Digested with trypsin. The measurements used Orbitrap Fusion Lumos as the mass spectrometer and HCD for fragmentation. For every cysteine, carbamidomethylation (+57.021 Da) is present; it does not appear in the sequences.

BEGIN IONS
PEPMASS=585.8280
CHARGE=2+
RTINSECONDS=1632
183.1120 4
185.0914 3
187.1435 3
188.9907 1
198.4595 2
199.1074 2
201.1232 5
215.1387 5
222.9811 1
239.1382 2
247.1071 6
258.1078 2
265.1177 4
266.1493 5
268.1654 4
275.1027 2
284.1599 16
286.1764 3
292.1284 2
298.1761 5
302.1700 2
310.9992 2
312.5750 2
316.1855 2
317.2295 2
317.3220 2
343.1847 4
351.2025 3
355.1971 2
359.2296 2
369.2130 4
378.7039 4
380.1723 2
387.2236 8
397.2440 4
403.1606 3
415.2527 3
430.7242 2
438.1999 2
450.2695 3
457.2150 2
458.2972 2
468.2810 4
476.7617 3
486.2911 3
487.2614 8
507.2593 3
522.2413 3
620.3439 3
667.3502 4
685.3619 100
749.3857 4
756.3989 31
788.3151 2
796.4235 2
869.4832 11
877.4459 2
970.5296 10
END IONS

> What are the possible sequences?
VTTLAPTPSQR (99%)

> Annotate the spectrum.
183.1120 b2-H2O
185.0914 internal-PS
187.1435 internal-TL-CO
199.1074 internal-PT
201.1232 b2
215.1387 internal-TL
268.1654 internal-TLA-H2O
284.1599 b3-H2O
286.1764 internal-TLA
298.1761 internal-TTL-H2O
302.1700 b3
316.1855 internal-TTL
343.1847 y6++
378.7039 y7++
387.2236 internal-TTLA
397.2440 b4-H2O
415.2527 b4
458.2972 a5
468.2810 b5-H2O
476.7617 y9-H2O++
486.2911 b5
487.2614 y4
667.3502 y6-H2O
685.3619 y6
756.3989 y7
869.4832 y8
970.5296 y9

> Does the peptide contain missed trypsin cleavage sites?
None were missed.